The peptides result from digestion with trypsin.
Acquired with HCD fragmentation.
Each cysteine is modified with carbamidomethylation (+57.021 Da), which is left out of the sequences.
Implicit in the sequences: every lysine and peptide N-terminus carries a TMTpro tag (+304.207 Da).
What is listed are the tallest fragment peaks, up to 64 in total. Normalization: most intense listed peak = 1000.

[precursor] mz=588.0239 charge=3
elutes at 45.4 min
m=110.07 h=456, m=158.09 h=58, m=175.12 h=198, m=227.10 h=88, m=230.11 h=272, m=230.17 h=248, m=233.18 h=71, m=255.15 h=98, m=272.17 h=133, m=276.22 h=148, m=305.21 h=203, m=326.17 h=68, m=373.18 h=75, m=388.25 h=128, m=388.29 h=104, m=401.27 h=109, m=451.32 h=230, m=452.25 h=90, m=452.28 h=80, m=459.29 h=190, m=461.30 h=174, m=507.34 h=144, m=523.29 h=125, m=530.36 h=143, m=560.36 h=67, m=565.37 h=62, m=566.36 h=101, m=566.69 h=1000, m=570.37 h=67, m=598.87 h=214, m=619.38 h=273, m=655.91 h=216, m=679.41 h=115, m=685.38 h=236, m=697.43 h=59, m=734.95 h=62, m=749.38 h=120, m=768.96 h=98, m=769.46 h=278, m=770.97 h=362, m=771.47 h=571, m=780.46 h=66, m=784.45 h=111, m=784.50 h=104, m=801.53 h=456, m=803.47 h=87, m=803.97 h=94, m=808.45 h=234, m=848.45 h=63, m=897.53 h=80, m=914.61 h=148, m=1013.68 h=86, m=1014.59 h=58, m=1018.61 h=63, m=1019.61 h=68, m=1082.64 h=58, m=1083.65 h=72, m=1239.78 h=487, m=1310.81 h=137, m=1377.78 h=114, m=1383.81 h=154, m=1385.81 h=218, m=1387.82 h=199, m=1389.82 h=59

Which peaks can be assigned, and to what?
| m/z | ion |
|---|---|
| 158.09 | y1-NH3+ |
| 175.12 | y1+ |
| 255.15 | y2-NH3+ |
| 272.17 | y2+ |
| 305.21 | intact tag |
| 326.17 | int(PEV) |
| 401.27 | y4++ |
| 452.25 | b1+ |
| 459.29 | b2-CH4SO+ |
| 507.34 | y6++ |
| 523.29 | b2+ |
| 566.69 | precursor-CH4SO+++ |
| 655.91 | y9++ |
| 685.38 | b4-CH4SO+ |
| 749.38 | b4+ |
| 784.45 | b5-CH4SO+ |
| 784.50 | y4-NH3+ |
| 801.53 | y4+ |
| 848.45 | b5+ |
| 914.61 | y5+ |
| 1013.68 | y6+ |
| 1239.78 | y8+ |
| 1310.81 | y9+ |

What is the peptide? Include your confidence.
M(+15.99)APEVLPKPR
Estimated probability: 99%

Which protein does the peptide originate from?
Cytochrome c oxidase subunit 6C (COX6C, P09669, Homo sapiens), residues 1 to 10.

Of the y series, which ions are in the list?
y1, y2, y4, y5, y6, y8 and y9.

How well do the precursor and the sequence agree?
The calculated value is m/z 588.0229, and the resulting error is +1.7 ppm.